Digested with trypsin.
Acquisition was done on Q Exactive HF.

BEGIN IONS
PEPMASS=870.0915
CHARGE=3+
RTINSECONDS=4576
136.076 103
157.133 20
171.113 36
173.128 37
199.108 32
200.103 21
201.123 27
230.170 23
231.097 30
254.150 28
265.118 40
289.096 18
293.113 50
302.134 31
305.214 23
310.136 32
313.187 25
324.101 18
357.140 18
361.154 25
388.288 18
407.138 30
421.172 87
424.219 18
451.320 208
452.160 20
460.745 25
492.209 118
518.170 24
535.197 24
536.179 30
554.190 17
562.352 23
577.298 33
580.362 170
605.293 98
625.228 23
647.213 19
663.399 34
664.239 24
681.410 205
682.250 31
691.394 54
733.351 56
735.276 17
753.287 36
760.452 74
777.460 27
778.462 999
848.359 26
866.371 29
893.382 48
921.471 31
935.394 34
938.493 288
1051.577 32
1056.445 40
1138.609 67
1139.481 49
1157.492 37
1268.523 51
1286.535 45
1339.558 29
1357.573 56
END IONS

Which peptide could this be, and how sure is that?
YEQAIQC[Carbamidomethyl]YTEAISLC[Carbamidomethyl]PTEK[TMTpro], 0.99

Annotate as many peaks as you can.
451.32 → y1
580.36 → y2
681.41 → y3
778.46 → y4
938.49 → y5
1051.58 → y6
1138.61 → y7
293.11 → b2
421.17 → b3
492.21 → b4
605.29 → b5
733.35 → b6
893.38 → b7
1056.45 → b8
1157.49 → b9
1286.54 → b10
1357.57 → b11
562.35 → y2-18
663.40 → y3-18
760.45 → y4-18
921.47 → y5-17
460.75 → y5-18^2
1139.48 → b9-18
1268.52 → b10-18
1339.56 → b11-18
265.12 → a2
577.30 → a5
171.11 → int. PT-28
173.13 → int. IS-28
199.11 → int. PT
200.10 → int. QA
201.12 → int. IS
231.10 → int. TE
289.10 → int. QC[Carbamidomethyl]
302.13 → int. TEA
313.19 → int. QAI
324.10 → int. C[Carbamidomethyl]Y
361.15 → int. SLC[Carbamidomethyl]
452.16 → int. QC[Carbamidomethyl]Y
554.19 → int. C[Carbamidomethyl]YTE
136.08 → imm Y
305.21 → whole tag

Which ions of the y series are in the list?
y1, y2, y3, y4, y5, y6 and y7.

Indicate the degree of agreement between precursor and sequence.
Calculation gives m/z 870.0913, hence an error of +0.2 ppm.